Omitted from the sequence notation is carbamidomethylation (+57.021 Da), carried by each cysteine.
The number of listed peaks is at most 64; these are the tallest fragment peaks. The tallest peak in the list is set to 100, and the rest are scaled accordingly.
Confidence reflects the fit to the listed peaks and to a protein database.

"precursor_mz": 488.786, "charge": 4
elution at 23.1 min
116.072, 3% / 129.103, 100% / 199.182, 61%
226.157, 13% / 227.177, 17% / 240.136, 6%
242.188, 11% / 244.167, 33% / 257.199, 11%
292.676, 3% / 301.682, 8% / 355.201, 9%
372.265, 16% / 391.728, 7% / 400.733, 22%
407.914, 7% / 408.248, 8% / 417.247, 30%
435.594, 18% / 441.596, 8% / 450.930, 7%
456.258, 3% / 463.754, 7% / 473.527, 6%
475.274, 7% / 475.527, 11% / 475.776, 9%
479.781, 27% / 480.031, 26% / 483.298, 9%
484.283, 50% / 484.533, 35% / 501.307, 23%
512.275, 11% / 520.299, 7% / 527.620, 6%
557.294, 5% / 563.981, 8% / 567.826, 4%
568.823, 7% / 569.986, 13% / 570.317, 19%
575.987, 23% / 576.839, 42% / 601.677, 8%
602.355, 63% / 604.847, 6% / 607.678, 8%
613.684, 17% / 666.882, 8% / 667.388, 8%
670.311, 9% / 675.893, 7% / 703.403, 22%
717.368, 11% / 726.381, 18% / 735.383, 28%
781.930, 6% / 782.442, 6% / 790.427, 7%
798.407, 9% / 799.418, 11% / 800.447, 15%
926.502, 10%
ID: LLKKPEKGEEPTTEKPK
ID confidence: secure
Mods: none; Chemical formula: C87H150N22O28; Bonds covered: 9 of 16; Taxon: Homo sapiens; Observed mass: 1951.115 Da; Residues whose order the peaks leave open: P5-E10, P16-K17
Peaks accounted for: 129.103: y1-H2O | 199.182: a2 | 226.157: y2-H2O | 227.177: b2 | 242.188: b4++ | 244.167: y2 | 257.199: KK internal | 292.676: y5-H2O++ | 301.682: y5++ | 355.201: KPE internal | 372.265: y3 | 391.728: y7-H2O++ | 400.733: y7++ | 417.247: b11+++ | 450.930: b12+++ | 483.298: y4-H2O | 484.283: precursor-H2O++++ | 484.533: precursor-NH3++++ | 501.307: y4 | 557.294: PTTEK internal | 575.987: y15+++ | 576.839: b10++ | 602.355: y5 | 613.684: y16+++ | 666.882: b12-H2O++ | 667.388: b12-H2O++ M+1 | 670.311: PEKGEE internal | 675.893: b12++ | 703.403: y6 | 726.381: y13-H2O++ | 735.383: y13++ | 781.930: b14-H2O++ | 782.442: y7-H2O | 790.427: y14-H2O++

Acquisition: The sample analysed here came from Homo sapiens. The proteins underwent trypsin digestion. These are HCD spectra.